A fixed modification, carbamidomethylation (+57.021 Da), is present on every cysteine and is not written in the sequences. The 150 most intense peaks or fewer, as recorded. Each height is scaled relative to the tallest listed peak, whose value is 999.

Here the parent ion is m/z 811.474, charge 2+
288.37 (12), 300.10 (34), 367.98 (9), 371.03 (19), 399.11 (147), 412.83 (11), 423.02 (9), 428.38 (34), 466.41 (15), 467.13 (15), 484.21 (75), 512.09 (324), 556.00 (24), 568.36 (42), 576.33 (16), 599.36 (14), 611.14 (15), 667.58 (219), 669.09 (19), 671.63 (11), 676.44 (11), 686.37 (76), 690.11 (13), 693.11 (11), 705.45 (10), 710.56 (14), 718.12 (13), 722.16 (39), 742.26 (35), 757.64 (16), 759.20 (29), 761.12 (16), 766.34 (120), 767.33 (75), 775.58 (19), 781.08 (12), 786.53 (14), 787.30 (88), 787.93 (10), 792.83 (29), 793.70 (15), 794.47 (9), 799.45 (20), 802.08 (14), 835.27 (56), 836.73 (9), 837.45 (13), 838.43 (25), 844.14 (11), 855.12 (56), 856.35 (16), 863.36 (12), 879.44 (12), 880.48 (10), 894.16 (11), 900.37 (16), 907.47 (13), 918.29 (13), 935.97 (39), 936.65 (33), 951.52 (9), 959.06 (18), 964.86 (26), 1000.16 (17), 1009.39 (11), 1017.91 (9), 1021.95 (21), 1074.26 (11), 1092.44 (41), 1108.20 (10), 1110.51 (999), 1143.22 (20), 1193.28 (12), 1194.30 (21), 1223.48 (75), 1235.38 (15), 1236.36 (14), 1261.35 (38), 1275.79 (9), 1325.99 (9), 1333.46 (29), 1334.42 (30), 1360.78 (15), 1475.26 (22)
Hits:
- ALDVIPLLTPEVVDK | very strong
Matched intensity: 56%; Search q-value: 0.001; Source protein: Probable voltage-gated potassium channel subunit beta (KOB1, Q40648); Residues: 298-312; Measured neutral mass: 1620.933 Da; Order not shown by the fragments: A1-D3, P6-L7, P10-K15
Matched peaks: 300.10 [b3] | 399.11 [b4] | 484.21 [a5] | 512.09 [b5] | 556.00 [y10++] | 686.37 [y6] | 722.16 [b7] | 787.30 [y7] | 835.27 [b8] | 936.65 [b9] | 1092.44 [y10-H2O] | 1110.51 [y10] | 1223.48 [y11]

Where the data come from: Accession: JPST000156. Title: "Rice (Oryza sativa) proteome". In terms of species, the sample is from Oryza sativa. Recorded for this sample: material: undifferentiated cultured cells; extract: tryptic digest; fraction: SCX fraction 2. Digestion enzyme: trypsin. Acquired on LTQ Orbitrap. Expect fragment mass errors of up to 0.5 m/z.